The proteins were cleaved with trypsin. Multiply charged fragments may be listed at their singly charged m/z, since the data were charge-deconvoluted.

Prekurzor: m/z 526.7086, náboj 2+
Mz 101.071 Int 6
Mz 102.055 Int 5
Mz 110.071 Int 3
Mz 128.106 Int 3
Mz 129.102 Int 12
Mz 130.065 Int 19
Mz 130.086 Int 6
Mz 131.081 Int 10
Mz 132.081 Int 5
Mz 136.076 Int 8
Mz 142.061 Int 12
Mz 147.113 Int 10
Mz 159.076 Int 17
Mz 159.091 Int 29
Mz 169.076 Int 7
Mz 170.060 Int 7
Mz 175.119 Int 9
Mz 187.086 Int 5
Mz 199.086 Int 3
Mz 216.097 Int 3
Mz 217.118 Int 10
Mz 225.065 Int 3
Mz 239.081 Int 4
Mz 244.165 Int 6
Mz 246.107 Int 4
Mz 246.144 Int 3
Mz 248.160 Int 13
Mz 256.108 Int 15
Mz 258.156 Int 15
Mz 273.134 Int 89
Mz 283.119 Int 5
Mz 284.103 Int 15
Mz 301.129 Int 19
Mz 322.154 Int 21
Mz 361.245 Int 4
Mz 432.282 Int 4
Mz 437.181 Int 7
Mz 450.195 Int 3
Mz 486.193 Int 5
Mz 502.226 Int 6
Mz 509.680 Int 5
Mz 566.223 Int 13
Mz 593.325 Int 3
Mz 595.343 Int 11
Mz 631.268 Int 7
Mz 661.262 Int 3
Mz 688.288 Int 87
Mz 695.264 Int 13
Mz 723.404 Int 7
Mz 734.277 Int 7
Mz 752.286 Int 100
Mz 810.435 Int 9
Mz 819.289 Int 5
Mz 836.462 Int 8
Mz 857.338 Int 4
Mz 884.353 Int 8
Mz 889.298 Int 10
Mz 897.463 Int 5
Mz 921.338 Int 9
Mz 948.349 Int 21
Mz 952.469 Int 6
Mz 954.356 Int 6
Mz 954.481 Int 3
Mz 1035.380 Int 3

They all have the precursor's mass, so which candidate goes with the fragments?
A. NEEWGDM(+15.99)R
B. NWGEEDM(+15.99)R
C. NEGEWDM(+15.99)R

Answer: B (NWGEEDM(+15.99)R). Matches (b and y ions) = 3 for A, 7 for B and 3 for C.

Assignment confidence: high, 99%
Fragment annotation: y1 = 175.119; y2 = 322.154; y3 = 437.181; y4 = 566.223; y5 = 695.264; y6 = 752.286; b2 = 301.129; y2-CH4SO = 258.156; y4-CH4SO = 502.226; y5-CH4SO = 631.268; y6-CH4SO = 688.288; y6-H2O = 734.277; y7-NH3 = 921.338; b2-H2O = 283.119; b2-NH3 = 284.103; a2 = 273.134; E immonium = 102.055; W immonium = 159.091